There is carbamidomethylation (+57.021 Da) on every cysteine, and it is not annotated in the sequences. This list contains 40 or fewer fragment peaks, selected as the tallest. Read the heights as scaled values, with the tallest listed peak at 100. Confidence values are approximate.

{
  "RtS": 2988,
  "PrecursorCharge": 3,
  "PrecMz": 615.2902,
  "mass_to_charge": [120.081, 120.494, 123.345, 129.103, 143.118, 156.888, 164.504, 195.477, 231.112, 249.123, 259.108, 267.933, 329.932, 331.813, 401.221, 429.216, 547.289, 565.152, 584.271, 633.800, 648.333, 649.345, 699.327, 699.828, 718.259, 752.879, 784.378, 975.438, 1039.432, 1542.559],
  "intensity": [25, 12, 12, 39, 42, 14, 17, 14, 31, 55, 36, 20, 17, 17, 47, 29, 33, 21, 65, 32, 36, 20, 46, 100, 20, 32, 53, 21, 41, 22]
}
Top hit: EFGIMVKDEM[+15.9949]TDVTGR
ID confidence: 0.90
Chemical formula: C77H126N20O28S2 | Bond coverage: 7 of 15 | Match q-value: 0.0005 | Source protein: Protein argonaute-2 (AGO2, Q9UKV8) | Residues whose order the peaks leave open: E1-F2, G3-I4, D8-M10, D12-R16
Interpreted peaks: y5 at 547.289 | y6 at 648.333 | y9 at 1039.432 | y10²⁺ at 584.271 | y11²⁺ at 633.800 | y12²⁺ at 699.327 | y14²⁺ at 784.378 | y9-CH4SO at 975.438 | b2-H2O at 259.108 | b4-H2O at 429.216 | a2 at 249.123 | internal-GIMV at 401.221 | imm F at 120.081

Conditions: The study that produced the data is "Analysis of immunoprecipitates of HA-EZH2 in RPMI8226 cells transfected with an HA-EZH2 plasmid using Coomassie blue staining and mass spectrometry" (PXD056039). Origin (species): Homo sapiens. Sample conditions: strain: RPMI8226; material: myeloma cell line immunoprecipitate; genotype: transfected with HA-EZH2 plasmid; treatment: anti-HA immunoprecipitation (bait HA-EZH2); extract: anti-HA immunoprecipitate, SDS-PAGE gel band, trypsin digest. The protease here was trypsin. For these measurements the instrument was LTQ Orbitrap and fragmentation was done by HCD.